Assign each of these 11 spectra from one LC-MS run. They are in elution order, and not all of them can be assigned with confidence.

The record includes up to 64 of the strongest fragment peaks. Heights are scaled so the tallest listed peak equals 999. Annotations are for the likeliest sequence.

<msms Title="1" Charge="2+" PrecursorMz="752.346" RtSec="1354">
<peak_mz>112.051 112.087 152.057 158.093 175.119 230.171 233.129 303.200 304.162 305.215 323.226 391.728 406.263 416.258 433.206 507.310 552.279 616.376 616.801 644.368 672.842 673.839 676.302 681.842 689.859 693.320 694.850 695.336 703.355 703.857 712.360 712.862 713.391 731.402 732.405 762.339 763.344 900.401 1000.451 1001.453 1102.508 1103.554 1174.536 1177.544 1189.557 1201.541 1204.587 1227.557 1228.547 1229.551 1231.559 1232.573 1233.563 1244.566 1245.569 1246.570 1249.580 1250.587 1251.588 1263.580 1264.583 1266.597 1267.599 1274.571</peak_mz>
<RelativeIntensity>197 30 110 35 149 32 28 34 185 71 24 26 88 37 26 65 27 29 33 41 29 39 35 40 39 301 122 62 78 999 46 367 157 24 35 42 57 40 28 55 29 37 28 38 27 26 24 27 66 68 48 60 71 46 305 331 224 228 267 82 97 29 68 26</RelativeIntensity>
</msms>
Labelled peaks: 175.119 [y1+ +R], 304.162 [y2+ +E], 433.206 [y3+ +E], 693.320 [y5+ +PY], 406.263 [b1+ +[TMTpro]-T], 507.310 [b2+ +T], 644.368 [b3+ +H], 158.093 [y1-NH3+], 762.339 [y6-H3PO4+], 1000.451 [y8-H3PO4+], 713.391 [b4-H3PO4+], 616.376 [a3+], 703.355 [precursor-H3PO4++], 112.087 [immonium R-NH3], 305.215 [whole tag]
Best hit: [TMTpro]-TTHS[Phospho]PYEER - very strong, 99%
Mods: a TMTpro tag on the N-terminus and phosphorylation on S4
Calculated monoisotopic mass: 1502.6727 Da
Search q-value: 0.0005

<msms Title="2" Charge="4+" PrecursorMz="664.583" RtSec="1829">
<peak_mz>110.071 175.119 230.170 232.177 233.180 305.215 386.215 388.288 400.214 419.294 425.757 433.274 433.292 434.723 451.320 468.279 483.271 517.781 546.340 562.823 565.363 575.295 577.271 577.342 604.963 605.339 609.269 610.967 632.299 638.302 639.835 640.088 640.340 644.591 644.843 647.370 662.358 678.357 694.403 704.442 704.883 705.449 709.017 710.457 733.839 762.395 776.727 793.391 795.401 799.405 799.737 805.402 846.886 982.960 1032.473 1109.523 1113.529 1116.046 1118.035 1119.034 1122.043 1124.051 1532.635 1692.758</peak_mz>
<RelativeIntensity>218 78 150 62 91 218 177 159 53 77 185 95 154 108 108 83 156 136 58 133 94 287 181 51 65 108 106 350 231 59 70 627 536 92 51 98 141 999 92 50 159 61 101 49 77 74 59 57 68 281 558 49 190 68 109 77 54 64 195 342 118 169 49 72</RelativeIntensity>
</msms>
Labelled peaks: 451.320 [y1+ +K[TMTpro]], 565.363 [y2+ +N], 694.403 [y3+ +E], 425.757 [y4++ +R], 483.271 [y5++ +D], 433.274 [b1+ +[TMTpro]-Q], 433.292 [b2++ +K[TMTpro]], 546.340 [b4++ +PE], 647.370 [b6++ +SD], 704.883 [b7++ +D], 762.395 [b8++ +D], 517.781 [y6-H3PO4++], 575.295 [y7-H3PO4++], 733.839 [y10-H3PO4++], 1692.758 [y12-H3PO4+], 846.886 [y12-H3PO4++], 640.088 [precursor-H3PO4++++], 305.215 [whole tag], 640.340 [precursor-H3PO4++++ iso1]
Best hit: [TMTpro]-QK[TMTpro]PESDDDS[Phospho]DRENK[TMTpro] - very strong, 99%
Mods: a TMTpro tag on the N-terminus, a TMTpro tag on K2, phosphorylation on S9 and a TMTpro tag on K14
Calculated monoisotopic mass: 2654.3007 Da
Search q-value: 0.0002

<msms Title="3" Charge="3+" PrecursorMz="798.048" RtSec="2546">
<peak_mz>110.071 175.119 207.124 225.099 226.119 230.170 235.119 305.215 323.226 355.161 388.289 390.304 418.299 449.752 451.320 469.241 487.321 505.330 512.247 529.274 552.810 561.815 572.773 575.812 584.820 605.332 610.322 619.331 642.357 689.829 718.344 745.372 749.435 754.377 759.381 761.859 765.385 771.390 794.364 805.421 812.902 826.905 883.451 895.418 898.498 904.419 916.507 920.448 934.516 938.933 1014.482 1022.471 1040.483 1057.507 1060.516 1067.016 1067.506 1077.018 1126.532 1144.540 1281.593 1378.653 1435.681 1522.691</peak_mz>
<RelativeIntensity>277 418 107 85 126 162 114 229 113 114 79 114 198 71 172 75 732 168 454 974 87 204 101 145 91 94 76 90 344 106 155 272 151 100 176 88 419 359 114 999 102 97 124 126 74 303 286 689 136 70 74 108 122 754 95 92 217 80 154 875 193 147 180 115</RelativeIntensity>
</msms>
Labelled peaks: 175.119 [y1+ +R], 529.274 [y4+ +PQE], 642.357 [y5+ +L], 805.421 [y6+ +Y], 920.448 [y7+ +D], 1057.507 [y8+ +H], 1144.540 [y9+ +S], 572.773 [y9++], 1281.593 [y10+ +H], 1378.653 [y11+ +P], 689.829 [y11++], 1435.681 [y12+ +G], 718.344 [y12++], 761.859 [y13++ +S], 418.299 [b1+ +[TMTpro]-L], 505.330 [b2+ +S], 1014.482 [b7+], 794.364 [b12++], 512.247 [y4-NH3+], 1040.483 [y8-NH3+], 1126.532 [y9-H2O+], 895.418 [y16-H3PO4++], 938.933 [y17-H3PO4++], 487.321 [b2-H2O+], 916.507 [b7-H3PO4+], 575.812 [b9-H3PO4++], 619.331 [b10-H3PO4++], 745.372 [b12-H3PO4++], 826.905 [b13-H3PO4++], 883.451 [b14-H3PO4++], 1060.516 [b17-H3PO4++], 390.304 [a1+], 765.385 [precursor-H3PO4+++], 207.124 [int PH-CO], 225.099 [int HS], 226.119 [int PQ], 235.119 [int PH], 355.161 [int PQE], 110.071 [immonium H], 305.215 [whole tag]
Best hit: [TMTpro]-LSPS[Phospho]TSGPHSHDYLPQER - weak, 40%; or [TMTpro]-LS[Phospho]PSTSGPHSHDYLPQER - weak, 40%; or [TMTpro]-LSPST[Phospho]SGPHSHDYLPQER - very weak, 15%
These differ only in where the modification sits.

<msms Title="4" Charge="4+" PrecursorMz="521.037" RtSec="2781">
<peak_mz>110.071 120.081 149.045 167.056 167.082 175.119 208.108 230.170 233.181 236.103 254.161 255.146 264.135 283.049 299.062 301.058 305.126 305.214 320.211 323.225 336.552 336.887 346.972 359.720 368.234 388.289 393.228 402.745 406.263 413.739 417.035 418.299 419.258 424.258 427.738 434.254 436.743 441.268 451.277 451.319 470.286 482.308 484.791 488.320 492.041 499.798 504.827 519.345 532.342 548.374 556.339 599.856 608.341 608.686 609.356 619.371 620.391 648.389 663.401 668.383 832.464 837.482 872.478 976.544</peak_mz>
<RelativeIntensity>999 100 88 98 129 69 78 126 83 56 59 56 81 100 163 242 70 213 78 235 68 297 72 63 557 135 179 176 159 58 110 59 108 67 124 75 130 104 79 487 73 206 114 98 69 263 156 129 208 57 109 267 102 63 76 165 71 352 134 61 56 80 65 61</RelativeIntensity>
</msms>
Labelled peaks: 175.119 [y1+ +R], 482.308 [y4+ +PLP], 368.234 [y6++ +PR], 406.263 [b1+ +[TMTpro]-T], 519.345 [b2+ +L], 648.389 [b3+ +E], 393.228 [b4++ +H], 872.478 [b5+ +S], 436.743 [b5++], 254.161 [y2-H2O+], 255.146 [y2-NH3+], 359.720 [y6-NH3++], 402.745 [y7-H3PO4++], 451.277 [y8-H3PO4++], 499.798 [y9-H3PO4++], 556.339 [y10-H3PO4++], 599.856 [y11-H3PO4++], 668.383 [y12-H3PO4++], 427.738 [b5-H2O++], 620.391 [a3+], 110.071 [immonium H], 305.214 [whole tag]
Best hit: [TMTpro]-TLEHSLPPS[Phospho]PRPLPR - very strong, 99%
Mods: a TMTpro tag on the N-terminus and phosphorylation on S9
Calculated monoisotopic mass: 2080.1155 Da
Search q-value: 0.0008

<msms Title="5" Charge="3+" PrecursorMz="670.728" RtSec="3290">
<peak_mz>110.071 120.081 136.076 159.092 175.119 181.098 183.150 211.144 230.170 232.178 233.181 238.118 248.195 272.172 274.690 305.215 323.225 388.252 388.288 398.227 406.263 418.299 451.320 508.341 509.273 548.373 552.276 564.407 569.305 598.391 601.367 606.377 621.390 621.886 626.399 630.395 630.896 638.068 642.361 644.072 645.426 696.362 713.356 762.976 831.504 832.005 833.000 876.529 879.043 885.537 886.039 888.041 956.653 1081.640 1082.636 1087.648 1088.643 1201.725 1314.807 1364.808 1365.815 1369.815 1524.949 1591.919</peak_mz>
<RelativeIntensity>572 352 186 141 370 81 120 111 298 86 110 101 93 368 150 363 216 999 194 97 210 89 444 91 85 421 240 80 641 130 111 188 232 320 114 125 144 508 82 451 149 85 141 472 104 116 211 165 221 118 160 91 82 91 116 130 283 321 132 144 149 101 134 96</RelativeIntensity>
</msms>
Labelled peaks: 175.119 [y1+ +R], 569.305 [y5+], 1088.643 [y7+ +SK[TMTpro]], 1201.725 [y8+ +L], 601.367 [y8++], 1314.807 [y9+ +I], 1524.949 [y11+ +PI], 762.976 [y11++], 696.362 [b3+ +[TMTpro]-T[Phospho]PI], 552.276 [y5-NH3+], 598.391 [b3-H3PO4+], 638.068 [precursor-H3PO4+++], 956.653 [int PIILSK[TMTpro]], 305.215 [whole tag]
Best hit: [TMTpro]-T[Phospho]PIILSK[TMTpro]PPAER - very strong, 99%
Mods: a TMTpro tag on the N-terminus, phosphorylation on T1 and a TMTpro tag on K7
Calculated monoisotopic mass: 2009.1572 Da
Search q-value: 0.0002

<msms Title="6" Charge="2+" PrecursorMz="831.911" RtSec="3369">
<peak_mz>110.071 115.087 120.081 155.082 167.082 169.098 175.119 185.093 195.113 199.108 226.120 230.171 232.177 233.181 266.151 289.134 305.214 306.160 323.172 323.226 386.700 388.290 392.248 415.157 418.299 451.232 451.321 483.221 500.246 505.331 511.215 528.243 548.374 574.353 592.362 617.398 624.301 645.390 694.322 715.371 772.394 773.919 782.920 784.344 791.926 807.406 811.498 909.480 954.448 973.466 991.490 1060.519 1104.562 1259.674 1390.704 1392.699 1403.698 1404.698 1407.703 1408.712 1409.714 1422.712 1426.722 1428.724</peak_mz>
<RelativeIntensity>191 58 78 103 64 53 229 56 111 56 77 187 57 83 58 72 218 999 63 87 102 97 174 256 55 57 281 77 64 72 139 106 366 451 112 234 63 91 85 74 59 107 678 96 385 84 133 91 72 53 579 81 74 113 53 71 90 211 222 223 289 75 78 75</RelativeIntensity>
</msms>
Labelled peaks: 175.119 [y1+ +R], 306.160 [y2+ +M], 694.322 [y6+], 807.406 [y7+ +L], 991.490 [y9+ +PS], 392.248 [b1+ +[TMTpro]-S], 505.331 [b2+ +L], 289.134 [y2-NH3+], 1060.519 [y10-H3PO4+], 574.353 [b3-H3PO4+], 1259.674 [b10-H3PO4+], 782.920 [precursor-H3PO4++], 305.214 [whole tag]
Best hit: [TMTpro]-SLS[Phospho]PSLSSVDMR - very strong, 98%
Mods: a TMTpro tag on the N-terminus and phosphorylation on S3
Calculated monoisotopic mass: 1661.8020 Da
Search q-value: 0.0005

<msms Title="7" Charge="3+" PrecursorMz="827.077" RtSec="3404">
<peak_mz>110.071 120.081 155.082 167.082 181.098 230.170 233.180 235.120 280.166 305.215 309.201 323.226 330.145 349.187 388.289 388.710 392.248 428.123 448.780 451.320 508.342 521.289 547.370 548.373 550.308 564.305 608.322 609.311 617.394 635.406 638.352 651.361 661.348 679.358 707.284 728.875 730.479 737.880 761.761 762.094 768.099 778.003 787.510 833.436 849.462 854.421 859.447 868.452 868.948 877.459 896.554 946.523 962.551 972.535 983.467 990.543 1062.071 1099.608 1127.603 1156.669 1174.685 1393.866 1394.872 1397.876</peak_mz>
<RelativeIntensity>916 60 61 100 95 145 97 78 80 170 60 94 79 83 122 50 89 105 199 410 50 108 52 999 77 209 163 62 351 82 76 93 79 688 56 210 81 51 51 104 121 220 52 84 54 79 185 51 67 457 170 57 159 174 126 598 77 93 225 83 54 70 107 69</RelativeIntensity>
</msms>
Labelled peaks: 451.320 [y1+ +K[TMTpro]], 548.373 [y2+ +P], 392.248 [b1+ +[TMTpro]-S], 521.289 [b2+ +E], 608.322 [b3+ +S], 679.358 [b4+ +A], 877.459 [b6+ +PT], 990.543 [b7+ +L], 1127.603 [b8+ +H], 564.305 [b8++], 617.394 [y3-H3PO4+], 309.201 [y3-H3PO4++], 349.187 [y3-H2O++], 730.479 [y4-H3PO4+], 661.348 [b4-H2O+], 859.447 [b6-H2O+], 972.535 [b7-H2O+], 728.875 [b11-H3PO4++], 651.361 [a4+], 849.462 [a6+], 962.551 [a7+], 1099.608 [a8+], 235.120 [int HP], 428.123 [int PYS[Phospho]], 110.071 [immonium H], 305.215 [whole tag]
Best hit: [TMTpro]-SESAPTLHPYS[Phospho]PLS[Phospho]PK[TMTpro] - very strong, 98%
Mods: a TMTpro tag on the N-terminus, phosphorylation on S11, phosphorylation on S14 and a TMTpro tag on K16
Calculated monoisotopic mass: 2478.2094 Da

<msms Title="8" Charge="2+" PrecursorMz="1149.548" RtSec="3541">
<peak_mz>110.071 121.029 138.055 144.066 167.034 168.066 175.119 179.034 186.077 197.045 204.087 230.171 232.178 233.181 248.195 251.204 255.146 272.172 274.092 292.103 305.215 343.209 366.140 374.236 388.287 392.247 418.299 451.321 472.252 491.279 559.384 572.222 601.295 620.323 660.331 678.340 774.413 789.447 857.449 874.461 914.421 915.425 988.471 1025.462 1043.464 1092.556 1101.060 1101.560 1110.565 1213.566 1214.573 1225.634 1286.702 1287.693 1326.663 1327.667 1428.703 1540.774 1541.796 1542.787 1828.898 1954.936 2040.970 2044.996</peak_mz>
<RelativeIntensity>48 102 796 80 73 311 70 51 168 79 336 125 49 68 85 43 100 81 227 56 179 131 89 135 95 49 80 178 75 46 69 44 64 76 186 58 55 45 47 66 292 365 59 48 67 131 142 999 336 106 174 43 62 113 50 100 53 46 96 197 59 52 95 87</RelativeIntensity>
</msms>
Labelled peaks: 175.119 [y1+ +R], 272.172 [y2+ +P], 343.209 [y3+ +A], 472.252 [y4+ +E], 601.295 [y5+ +E], 914.421 [y8+ +PSE], 1043.464 [y9+ +E], 1213.566 [y11+ +GL], 1326.663 [y12+ +L], 392.247 [b1+ +[TMTpro]-S], 678.340 [b5+], 255.146 [y2-NH3+], 1025.462 [y9-H2O+], 660.331 [b5-H2O+], 874.461 [b7-H3PO4+], 1286.702 [b11-H3PO4+], 305.215 [whole tag]
Best hit: [TMTpro]-SGGGDLT[Phospho]LGLEPSEEEAPR - weak, 55%; or [TMTpro]-S[Phospho]GGGDLTLGLEPSEEEAPR - weak, 45%
These differ only in where the modification sits.

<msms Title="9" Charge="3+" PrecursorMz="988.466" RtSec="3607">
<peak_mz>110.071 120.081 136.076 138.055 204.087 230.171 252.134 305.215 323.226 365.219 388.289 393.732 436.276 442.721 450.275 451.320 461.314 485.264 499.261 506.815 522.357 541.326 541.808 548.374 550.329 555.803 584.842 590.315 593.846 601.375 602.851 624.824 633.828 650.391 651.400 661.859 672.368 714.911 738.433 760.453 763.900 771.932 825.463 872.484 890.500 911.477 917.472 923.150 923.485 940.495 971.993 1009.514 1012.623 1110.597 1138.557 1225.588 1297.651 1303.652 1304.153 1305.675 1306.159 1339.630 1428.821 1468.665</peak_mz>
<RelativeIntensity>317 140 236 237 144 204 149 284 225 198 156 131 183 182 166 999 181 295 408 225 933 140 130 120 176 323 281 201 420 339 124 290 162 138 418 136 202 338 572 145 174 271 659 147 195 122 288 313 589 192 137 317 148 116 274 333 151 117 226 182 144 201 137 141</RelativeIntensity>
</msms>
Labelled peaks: 451.320 [y1+ +K[TMTpro]], 522.357 [y2+ +A], 651.400 [y3+ +E], 738.433 [y4+ +S], 825.463 [y5+ +S], 940.495 [y6+ +D], 461.314 [b1+ +[TMTpro]-R], 442.721 [b5++], 499.261 [b6++ +L], 1110.597 [b7+ +L], 555.803 [b7++], 763.900 [b11++], 1009.514 [y7-H3PO4+], 1138.557 [y8-H3PO4+], 1225.588 [y9-H3PO4+], 1339.630 [y10-H3PO4+], 1468.665 [y11-H3PO4+], 601.375 [b3-H3PO4+], 365.219 [b4-H3PO4++], 393.732 [b5-H3PO4++], 450.275 [b6-H3PO4++], 1012.623 [b7-H3PO4+], 506.815 [b7-H3PO4++], 550.329 [b8-H3PO4++], 590.315 [b8-H2O++], 593.846 [b9-H3PO4++], 633.828 [b9-H2O++], 650.391 [b10-H3PO4++], 1428.821 [b11-H3PO4+], 714.911 [b11-H3PO4++], 771.932 [b12-H3PO4++], 305.215 [whole tag]
Best hit: [TMTpro]-RAS[Phospho]QGLLSSIENSES[Phospho]DSSEAK[TMTpro] - strong, 95%
Mods: a TMTpro tag on the N-terminus, phosphorylation on S3, phosphorylation on S15 and a TMTpro tag on K21
Calculated monoisotopic mass: 2962.3819 Da

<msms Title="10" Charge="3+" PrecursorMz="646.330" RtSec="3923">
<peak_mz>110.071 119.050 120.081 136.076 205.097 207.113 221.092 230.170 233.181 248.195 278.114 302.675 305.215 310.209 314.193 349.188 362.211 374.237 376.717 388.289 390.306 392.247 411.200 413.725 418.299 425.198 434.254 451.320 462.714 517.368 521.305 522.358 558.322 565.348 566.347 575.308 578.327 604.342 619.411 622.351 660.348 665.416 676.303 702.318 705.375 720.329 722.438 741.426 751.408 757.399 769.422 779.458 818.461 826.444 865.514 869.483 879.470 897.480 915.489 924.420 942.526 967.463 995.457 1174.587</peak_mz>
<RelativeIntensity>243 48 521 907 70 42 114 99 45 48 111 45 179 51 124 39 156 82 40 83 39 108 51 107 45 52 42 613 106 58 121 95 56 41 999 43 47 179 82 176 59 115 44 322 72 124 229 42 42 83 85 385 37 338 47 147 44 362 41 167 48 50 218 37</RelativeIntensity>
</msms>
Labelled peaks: 451.320 [y1+ +K[TMTpro]], 566.347 [y2+ +D], 665.416 [y3+ +V], 722.438 [y4+ +G], 779.458 [y5+ +G], 942.526 [y6+ +Y], 720.329 [b3+ +[TMTpro]-S[Phospho]FT], 924.420 [b5+ +FG], 995.457 [b6+ +A], 521.305 [b2-H3PO4+], 622.351 [b3-H3PO4+], 702.318 [b3-H2O+], 769.422 [b4-H3PO4+], 826.444 [b5-H3PO4+], 897.480 [b6-H3PO4+], 1174.587 [b9-H3PO4+], 967.463 [a6+], 205.097 [int FG], 221.092 [int YG], 278.114 [int YGG], 120.081 [immonium F], 136.076 [immonium Y], 305.215 [whole tag]
Best hit: [TMTpro]-S[Phospho]FTFGAYGGVDK[TMTpro] - moderate, 70%; or [TMTpro]-SFT[Phospho]FGAYGGVDK[TMTpro] - very weak, 30%
These differ only in where the modification sits.

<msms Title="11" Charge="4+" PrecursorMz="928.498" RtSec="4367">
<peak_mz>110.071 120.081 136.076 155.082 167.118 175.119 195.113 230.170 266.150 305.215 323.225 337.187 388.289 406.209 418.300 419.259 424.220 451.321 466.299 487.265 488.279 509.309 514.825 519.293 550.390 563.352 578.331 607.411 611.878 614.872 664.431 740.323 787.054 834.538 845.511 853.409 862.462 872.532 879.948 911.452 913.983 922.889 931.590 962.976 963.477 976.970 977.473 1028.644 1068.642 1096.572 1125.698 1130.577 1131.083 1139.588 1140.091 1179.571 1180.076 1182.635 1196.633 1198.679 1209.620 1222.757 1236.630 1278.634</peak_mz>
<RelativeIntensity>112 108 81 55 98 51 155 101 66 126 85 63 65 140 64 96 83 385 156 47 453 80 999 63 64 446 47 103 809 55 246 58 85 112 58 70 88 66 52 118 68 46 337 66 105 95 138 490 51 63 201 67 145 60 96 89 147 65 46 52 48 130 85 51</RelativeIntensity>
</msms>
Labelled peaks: 451.321 [y1+ +K[TMTpro]], 550.390 [y2+ +V], 607.411 [y3+ +G], 664.431 [y4+ +G], 834.538 [y6+ +GL], 931.590 [y7+ +P], 466.299 [y7++], 1028.644 [y8+ +P], 514.825 [y8++], 1125.698 [y9+ +P], 563.352 [y9++], 1222.757 [y10+ +P], 611.878 [y10++], 419.259 [b1+ +[TMTpro]-N], 740.323 [b4+ +S[Phospho]PG], 853.409 [b5+ +L], 1209.620 [b9+], 911.452 [b15++], 976.970 [b16++ +M], 488.279 [b2-H3PO4+], 1198.679 [b10-H3PO4+], 1278.634 [b10-H2O+], 862.462 [b15-H3PO4++], 1139.588 [b21-H3PO4++], 1179.571 [b21-H2O++], 1180.076 [b21-NH3++], 155.082 [int PG], 167.118 [int PP-CO], 195.113 [int PP], 266.150 [int PPA], 337.187 [int PPAA], 424.220 [int PPAAS], 519.293 [int PPPGLG], 110.071 [immonium H], 305.215 [whole tag], 977.473 [b16++ iso1], 1140.091 [b21-H3PO4++ iso1]
Best hit: [TMTpro]-NS[Phospho]PGLGSLVSPHGPHMPPAASIPPPPGLGGVK[TMTpro] - very strong, 99%
Mods: a TMTpro tag on the N-terminus, phosphorylation on S2 and a TMTpro tag on K32
Calculated monoisotopic mass: 3709.9665 Da
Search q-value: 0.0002

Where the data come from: Species: Homo sapiens. Conditions of this sample: strain: HEC-50B; material: cells; time: 12 days culture; extract: phosphopeptides (Fe-NTA enrichment); mixed conditions: wild type and MAPK14 knockout, 2D monolayer and 3D spheroid; fraction: 3. Digestion was done with trypsin. Recorded with HCD fragmentation (instrument: Orbitrap Exploris 480).